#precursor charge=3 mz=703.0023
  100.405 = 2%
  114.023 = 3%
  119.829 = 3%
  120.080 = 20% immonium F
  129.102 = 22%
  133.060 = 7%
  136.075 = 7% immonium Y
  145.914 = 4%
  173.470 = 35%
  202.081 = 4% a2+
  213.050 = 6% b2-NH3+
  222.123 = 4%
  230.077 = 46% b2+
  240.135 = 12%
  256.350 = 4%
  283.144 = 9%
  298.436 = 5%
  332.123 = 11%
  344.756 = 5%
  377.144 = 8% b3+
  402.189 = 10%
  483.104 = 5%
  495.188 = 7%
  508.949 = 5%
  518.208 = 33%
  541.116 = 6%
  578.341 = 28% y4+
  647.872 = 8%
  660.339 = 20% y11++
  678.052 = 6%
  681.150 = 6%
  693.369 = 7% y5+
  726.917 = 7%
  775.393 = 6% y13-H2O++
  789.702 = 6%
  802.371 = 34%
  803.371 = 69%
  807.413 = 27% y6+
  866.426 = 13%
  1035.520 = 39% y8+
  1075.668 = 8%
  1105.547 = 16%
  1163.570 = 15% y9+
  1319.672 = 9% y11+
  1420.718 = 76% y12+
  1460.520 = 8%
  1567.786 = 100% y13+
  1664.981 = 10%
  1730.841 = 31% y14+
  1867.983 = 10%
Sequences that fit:
1. DNFYFTGVQDINDKRFQ (confident, 99%)
Calculated mass: 2105.9807 Da | Explained intensity: 53% | Bonds covered: 10 of 16 | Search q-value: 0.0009 | Protein: Tartrate-resistant acid phosphatase type 5 (ACP5, P13686) | Taxon: Homo sapiens | Residues whose order the peaks leave open: D1-N2, G7-V8, D10-I11, K14-Q17

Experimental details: Sample organism: Homo sapiens. Recorded for this sample: material: B lymphoblastoid cells (EBV-transformed), HLA-DQ8 immunopurified peptides; extract: anti-HLA-DQ immunoaffinity, acid elution. The spectra come from peptides that were not subjected to protease digestion. Recorded on Orbitrap Fusion.